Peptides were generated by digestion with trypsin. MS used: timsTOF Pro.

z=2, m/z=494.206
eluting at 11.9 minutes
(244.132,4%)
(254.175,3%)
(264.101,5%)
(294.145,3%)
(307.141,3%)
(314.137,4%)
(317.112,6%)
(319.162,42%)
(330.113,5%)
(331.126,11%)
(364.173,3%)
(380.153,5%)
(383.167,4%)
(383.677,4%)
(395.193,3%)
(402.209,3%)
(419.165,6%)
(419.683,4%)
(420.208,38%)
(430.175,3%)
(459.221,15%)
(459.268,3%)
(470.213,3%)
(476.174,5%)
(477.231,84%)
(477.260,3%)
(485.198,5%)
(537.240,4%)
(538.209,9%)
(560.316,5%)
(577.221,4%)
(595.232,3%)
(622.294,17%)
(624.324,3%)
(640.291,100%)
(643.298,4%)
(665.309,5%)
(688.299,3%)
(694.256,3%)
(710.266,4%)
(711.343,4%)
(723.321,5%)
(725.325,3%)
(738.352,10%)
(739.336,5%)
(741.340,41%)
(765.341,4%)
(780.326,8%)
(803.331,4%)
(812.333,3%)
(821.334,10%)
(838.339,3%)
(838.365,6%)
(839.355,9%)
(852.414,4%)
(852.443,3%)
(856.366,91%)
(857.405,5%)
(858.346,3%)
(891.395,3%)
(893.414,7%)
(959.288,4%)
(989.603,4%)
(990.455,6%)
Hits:
1. MDTAMGSM(ox)K: 0.50
2. MDTAM(ox)GSMK: 0.35
Positional isomers that this scan does not fully resolve.
Precursor neutral mass: 986.397 Da
Labelled peaks for the first candidate: y6 = 640.291; y8 = 856.366; y7 = 741.340; y8-NH3 = 839.355; b4 = 419.165; y7-H2O = 723.321; precursor-H2O 2+ = 485.198; b3-H2O = 330.113; y8-H2O 2+ = 419.683; y8-H2O = 838.339; y2 = 294.145; b7 = 694.256